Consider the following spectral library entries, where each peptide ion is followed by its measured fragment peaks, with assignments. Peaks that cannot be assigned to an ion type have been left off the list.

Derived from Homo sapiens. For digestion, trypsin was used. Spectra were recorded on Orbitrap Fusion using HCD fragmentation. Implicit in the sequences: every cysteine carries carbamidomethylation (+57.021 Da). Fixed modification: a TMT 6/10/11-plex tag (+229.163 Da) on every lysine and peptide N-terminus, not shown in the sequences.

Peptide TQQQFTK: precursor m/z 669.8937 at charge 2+
230.170/1.000 tag ion
303.223/0.152 a1
331.216/0.330 b1
376.275/0.323 y1
431.281/0.065 a2
442.248/0.045 b2-NH3
459.277/0.212 b2
477.321/0.231 y2
559.338/0.091 a3
587.331/0.188 b3
624.391/0.213 y3
660.884/0.073 p-H2O^2
661.382/0.202 p-NH3^2
687.397/0.068 a4
715.388/0.200 b4
752.449/0.171 y4
834.459/0.058 a5
862.466/0.178 b5
880.507/0.127 y5
963.508/0.072 b6
991.550/0.075 y6-NH3
1008.561/0.138 y6
Reliability: 0.99

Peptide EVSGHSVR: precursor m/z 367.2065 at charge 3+
158.092/0.067 y1-NH3
175.118/0.242 y1
230.169/1.000 tag ion
240.637/0.061 y4-H2O^2
249.642/0.141 y4^2
274.187/0.064 y2
331.216/0.095 a1
359.211/0.347 b1
361.218/0.454 y3
371.203/0.028 y7^2
430.287/0.063 a2
458.281/0.167 b2
498.276/0.062 y4
527.302/0.070 b3-H2O
545.311/0.159 b3
555.300/0.064 y5
574.339/0.050 a4
584.324/0.043 b4-H2O
602.333/0.232 b4
642.329/0.067 y6
Reliability: 0.99